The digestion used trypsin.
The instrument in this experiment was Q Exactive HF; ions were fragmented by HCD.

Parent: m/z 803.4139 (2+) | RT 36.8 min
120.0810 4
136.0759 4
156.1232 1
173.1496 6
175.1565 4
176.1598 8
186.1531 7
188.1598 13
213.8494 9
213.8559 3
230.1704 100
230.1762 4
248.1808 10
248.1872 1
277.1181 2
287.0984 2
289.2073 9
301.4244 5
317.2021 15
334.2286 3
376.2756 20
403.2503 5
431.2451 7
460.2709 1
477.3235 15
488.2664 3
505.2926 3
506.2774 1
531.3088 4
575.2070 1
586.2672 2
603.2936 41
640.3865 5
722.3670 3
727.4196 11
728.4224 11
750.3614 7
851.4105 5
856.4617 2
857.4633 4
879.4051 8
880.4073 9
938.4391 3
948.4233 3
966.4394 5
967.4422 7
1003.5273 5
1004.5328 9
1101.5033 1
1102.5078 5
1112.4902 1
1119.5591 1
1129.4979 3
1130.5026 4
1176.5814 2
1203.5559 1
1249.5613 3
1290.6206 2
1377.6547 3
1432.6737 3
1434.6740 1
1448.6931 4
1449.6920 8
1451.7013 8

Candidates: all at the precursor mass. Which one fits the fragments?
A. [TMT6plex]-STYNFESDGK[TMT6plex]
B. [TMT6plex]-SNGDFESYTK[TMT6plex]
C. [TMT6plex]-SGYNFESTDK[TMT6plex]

Answer B: [TMT6plex]-SNGDFESYTK[TMT6plex]. Matched b and y ions stand at 2 for A, 14 for B and 2 for C.

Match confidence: high, 99%
Fragment matches: 120.08 [imm F] | 136.08 [imm Y] | 230.17 [whole tag] | 287.10 [NGD internal] | 289.21 [a(1)] | 317.20 [b(1)] | 376.28 [y(1)] | 403.25 [a(2)] | 431.25 [b(2)] | 460.27 [a(3)] | 477.32 [y(2)] | 488.27 [b(3)] | 586.27 [b(4)-17] | 603.29 [b(4)] | 640.39 [y(3)] | 722.37 [a(5)] | 727.42 [y(4)] | 750.36 [b(5)] | 851.41 [a(6)] | 856.46 [y(5)] | 879.41 [b(6)] | 880.41 [b(6) iso1] | 938.44 [a(7)] | 948.42 [b(7)-18] | 966.44 [b(7)] | 1003.53 [y(6)] | 1101.50 [a(8)] | 1129.50 [b(8)]